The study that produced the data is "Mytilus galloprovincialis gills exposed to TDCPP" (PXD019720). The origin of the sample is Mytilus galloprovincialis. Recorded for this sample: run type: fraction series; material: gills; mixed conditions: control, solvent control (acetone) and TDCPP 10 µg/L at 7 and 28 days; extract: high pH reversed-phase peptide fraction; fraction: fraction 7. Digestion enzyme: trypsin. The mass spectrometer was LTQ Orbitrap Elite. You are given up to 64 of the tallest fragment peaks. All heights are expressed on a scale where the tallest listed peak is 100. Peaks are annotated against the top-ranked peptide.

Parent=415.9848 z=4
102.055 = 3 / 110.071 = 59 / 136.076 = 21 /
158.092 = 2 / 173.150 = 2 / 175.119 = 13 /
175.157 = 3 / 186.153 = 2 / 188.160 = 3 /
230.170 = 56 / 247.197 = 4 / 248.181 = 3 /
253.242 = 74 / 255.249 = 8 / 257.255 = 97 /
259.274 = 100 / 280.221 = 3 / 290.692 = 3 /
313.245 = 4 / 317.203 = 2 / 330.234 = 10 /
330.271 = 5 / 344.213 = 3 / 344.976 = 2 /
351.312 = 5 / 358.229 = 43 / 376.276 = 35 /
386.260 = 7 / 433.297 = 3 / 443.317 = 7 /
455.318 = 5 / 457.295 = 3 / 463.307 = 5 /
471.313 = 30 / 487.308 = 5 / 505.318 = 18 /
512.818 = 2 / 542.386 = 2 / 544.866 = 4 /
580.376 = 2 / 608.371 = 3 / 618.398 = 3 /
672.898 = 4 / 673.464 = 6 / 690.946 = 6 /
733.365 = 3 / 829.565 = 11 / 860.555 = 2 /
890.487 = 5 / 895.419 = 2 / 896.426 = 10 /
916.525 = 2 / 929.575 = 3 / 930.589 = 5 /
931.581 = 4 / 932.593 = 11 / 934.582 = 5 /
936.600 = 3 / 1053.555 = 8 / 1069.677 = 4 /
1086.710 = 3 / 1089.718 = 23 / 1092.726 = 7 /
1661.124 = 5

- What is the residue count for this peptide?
  The peptide is 9 residues long.

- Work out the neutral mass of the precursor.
  1659.910 Da, which is the difference m/z − 1.00728 multiplied by 4.

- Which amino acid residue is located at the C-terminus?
  That is arginine (R).

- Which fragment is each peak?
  {"102.055": "immonium E", "110.071": "immonium H", "136.076": "immonium Y", "158.092": "y1-NH3+", "175.119": "y1+", "230.170": "whole tag", "330.234": "a1+", "358.229": "b1+", "443.317": "a2+", "471.313": "b2+", "580.376": "a3+", "608.371": "b3+", "890.487": "y5+", "1053.555": "y6+"}

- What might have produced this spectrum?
  [TMT6plex]-QLHYNDK[TMT6plex]ER [99%]

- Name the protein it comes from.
  Novel STAND NTPase 3 domain-containing protein (MGAL_10B011578, A0A8B6DXU5), residues 751 to 759.

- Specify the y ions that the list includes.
  y1, y5 and y6.

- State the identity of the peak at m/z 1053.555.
  m/z 1053.555, ion y6+, the last 6 residues (YNDKER), charge 1+.

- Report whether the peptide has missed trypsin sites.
  Number missed: 1, directly after K7.